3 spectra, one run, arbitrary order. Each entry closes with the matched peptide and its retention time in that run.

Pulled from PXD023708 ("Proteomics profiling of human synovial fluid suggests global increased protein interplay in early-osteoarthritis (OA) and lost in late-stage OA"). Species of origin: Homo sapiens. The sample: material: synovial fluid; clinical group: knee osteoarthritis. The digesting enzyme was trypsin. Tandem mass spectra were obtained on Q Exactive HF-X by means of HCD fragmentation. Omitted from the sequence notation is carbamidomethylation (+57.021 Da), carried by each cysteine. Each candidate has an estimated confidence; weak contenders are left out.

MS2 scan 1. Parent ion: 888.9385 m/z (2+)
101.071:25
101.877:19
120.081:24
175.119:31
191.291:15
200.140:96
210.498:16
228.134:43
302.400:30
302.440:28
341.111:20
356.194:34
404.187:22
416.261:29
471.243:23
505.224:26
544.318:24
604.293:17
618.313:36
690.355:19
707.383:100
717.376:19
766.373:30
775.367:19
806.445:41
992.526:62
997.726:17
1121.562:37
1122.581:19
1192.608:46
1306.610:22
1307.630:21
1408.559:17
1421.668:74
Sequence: NLQNN[+0.9840]AEWVYQGAIR - highly likely
Annotation: immonium Q at 101.07; y1 at 175.12; a2 at 200.14; b2 at 228.13; b3 at 356.19; y4 at 416.26; y5 at 544.32; y6-17 at 690.36; y6 at 707.38; y13-18^2 at 766.37; y13^2 at 775.37; y7 at 806.45; y8 at 992.53; y9 at 1121.56; y10 at 1192.61; y11 at 1307.63; y12 at 1421.67
Retention time: 74.1 min

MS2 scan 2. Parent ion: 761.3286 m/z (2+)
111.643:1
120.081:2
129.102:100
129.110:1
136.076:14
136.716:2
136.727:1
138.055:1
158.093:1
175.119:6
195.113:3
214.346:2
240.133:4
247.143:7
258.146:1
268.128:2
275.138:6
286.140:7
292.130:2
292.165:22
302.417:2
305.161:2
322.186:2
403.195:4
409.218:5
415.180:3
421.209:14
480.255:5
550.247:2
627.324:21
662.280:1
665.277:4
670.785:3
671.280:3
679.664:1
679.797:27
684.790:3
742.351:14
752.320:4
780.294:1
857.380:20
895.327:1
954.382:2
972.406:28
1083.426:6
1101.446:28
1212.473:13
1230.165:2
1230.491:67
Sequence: YKEEN[+0.9840]DDFASFR - almost certain
Annotation: immonium F at 120.08; immonium Y at 136.08; y1-17 at 158.09; y1 at 175.12; KE-18 internal at 240.13; KE internal at 258.15; b2-17 at 275.14; b2 at 292.17; y2-17 at 305.16; y2 at 322.19; b3-18 at 403.20; y3 at 409.22; b3 at 421.21; y4 at 480.26; b4 at 550.25; y5 at 627.32; b5 at 665.28; y11-18^2 at 670.79; y11-17^2 at 671.28; y11^2 at 679.80; y6 at 742.35; p-18^2 at 752.32; b6 at 780.29; y7 at 857.38; b7 at 895.33; y8-18 at 954.38; y8 at 972.41; y9-18 at 1083.43; y9 at 1101.45; y10-18 at 1212.47; y10 at 1230.49
Retention time: 39.5 min

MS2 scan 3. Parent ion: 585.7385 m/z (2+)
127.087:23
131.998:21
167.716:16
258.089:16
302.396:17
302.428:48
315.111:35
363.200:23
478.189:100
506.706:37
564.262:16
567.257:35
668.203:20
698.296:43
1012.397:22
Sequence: SAGPCMGM[+15.9949]TSR - almost certain
Annotation: PC internal at 258.09; GPC internal at 315.11; y3 at 363.20; y8^2 at 478.19; y9^2 at 506.71; y5 at 567.26; y6 at 698.30; y9 at 1012.40
Retention time: 10.0 min